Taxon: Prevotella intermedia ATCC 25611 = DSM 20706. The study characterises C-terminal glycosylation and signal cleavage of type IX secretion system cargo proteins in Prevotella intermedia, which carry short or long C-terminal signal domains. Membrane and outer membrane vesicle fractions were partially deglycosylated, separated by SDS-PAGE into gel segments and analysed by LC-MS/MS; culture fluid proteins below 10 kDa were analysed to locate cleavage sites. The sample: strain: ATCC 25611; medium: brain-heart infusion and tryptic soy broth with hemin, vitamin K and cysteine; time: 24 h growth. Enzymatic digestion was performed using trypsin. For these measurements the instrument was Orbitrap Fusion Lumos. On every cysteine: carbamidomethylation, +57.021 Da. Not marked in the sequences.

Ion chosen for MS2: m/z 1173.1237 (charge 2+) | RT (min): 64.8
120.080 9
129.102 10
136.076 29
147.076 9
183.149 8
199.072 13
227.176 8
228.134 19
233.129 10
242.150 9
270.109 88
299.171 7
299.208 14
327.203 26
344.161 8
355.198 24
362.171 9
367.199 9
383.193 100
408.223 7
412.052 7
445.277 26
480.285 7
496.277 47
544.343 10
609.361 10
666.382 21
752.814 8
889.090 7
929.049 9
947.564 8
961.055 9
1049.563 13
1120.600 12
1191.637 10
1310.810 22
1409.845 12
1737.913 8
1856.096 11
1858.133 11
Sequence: (+26)-DGAIIIGVFNQAAYDNLVAQVK
Chance of being right: 90%
Monoisotopic mass: 2344.2427 Da
Mass error: -4.2 ppm
Matched intensity: 72%
Measured neutral mass: 2344.233 Da
Marked peaks:
- y(4), 445.277
- y(5), 544.343
- y(9), 1049.563
- y(10), 1120.600
- y(11), 1191.637
- b(2), 199.072
- b(3), 270.109
- b(4), 383.193
- b(5), 496.277
- b(6), 609.361
- b(7), 666.382
- y(1)-H2O, 129.102
- a(4), 355.198
- internal-II, 227.176
- internal-NL, 228.134
- internal-GAI, 242.150
- internal-VAQ, 299.171
- internal-NLV, 327.203
- Imm-F, 120.080
- Imm-Y, 136.076